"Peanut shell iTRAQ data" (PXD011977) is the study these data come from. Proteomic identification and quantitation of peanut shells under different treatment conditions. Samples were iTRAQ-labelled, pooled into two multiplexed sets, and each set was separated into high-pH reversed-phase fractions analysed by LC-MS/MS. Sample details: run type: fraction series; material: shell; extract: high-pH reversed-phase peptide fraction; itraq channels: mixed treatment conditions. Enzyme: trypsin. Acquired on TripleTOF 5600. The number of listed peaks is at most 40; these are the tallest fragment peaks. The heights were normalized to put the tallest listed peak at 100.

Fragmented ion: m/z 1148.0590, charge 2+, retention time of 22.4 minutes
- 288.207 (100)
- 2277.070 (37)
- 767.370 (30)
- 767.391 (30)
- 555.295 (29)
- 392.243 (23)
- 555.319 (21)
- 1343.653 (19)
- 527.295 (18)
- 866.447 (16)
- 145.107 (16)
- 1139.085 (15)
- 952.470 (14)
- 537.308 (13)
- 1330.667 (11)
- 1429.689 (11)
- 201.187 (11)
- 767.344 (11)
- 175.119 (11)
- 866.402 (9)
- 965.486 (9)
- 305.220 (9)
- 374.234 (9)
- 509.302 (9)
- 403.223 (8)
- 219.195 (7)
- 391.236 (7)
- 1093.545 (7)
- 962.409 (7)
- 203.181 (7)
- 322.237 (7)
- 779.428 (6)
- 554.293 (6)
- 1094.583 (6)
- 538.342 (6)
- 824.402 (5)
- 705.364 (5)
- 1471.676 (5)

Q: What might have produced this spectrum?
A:
* (itraq8)-SYPDGQSYQVSYNVDLR	99%

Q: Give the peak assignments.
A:
| m/z | ion |
|---|---|
| 288.207 | y2+ |
| 767.391 | b4+ |
| 392.243 | b1+ |
| 555.319 | b2+ |
| 1343.653 | y11+ |
| 527.295 | a2+ |
| 866.447 | y7+ |
| 1139.085 | parent-H2O++ |
| 952.470 | b6+ |
| 537.308 | b2-H2O+ |
| 1330.667 | b9+ |
| 1429.689 | b10+ |
| 175.119 | y1+ |
| 965.486 | y8+ |
| 403.223 | y3+ |
| 1093.545 | y9+ |
| 779.428 | y6+ |
| 824.402 | b5+ |
| 1471.676 | y12+ |

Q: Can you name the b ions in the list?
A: b1, b2, b4, b5, b6, b9 and b10.

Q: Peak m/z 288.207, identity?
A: m/z 288.207, ion y2+, the last 2 residues (LR), charge 1+.

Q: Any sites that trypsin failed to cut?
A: There are none.